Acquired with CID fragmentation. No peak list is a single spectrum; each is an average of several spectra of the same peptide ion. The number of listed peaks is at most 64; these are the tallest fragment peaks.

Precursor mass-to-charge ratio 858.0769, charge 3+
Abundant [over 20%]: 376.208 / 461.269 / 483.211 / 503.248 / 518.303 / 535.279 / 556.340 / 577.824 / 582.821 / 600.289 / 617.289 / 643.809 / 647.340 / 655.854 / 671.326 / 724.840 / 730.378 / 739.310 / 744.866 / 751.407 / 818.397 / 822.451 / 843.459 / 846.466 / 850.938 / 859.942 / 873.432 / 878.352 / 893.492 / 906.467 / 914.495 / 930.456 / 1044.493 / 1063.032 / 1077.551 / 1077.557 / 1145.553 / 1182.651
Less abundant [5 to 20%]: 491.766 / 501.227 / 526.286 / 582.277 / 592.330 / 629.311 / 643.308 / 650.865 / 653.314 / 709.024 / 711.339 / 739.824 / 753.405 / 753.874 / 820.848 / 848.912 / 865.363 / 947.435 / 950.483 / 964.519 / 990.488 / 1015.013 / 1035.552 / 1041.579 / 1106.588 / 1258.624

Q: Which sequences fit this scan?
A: DQGSLVAFEDGSTTSYALLNAQER [firm]

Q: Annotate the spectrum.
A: 461.269 -> internal-YALL; 483.211 -> b5-H2O; 501.227 -> b5; 503.248 -> y4; 582.277 -> b6-H2O; 600.289 -> b6; 617.289 -> y5; 653.314 -> b7-H2O; 671.326 -> b7; 730.378 -> y6; 818.397 -> b8; 843.459 -> y7; 914.495 -> y8; 947.435 -> b9; 1077.557 -> y9

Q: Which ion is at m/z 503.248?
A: m/z 503.248 represents y4, namely the last 4 residues (AQER), charge 1+.

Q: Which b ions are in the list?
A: b5, b6, b7, b8 and b9.

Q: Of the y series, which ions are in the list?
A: y4, y5, y6, y7, y8 and y9.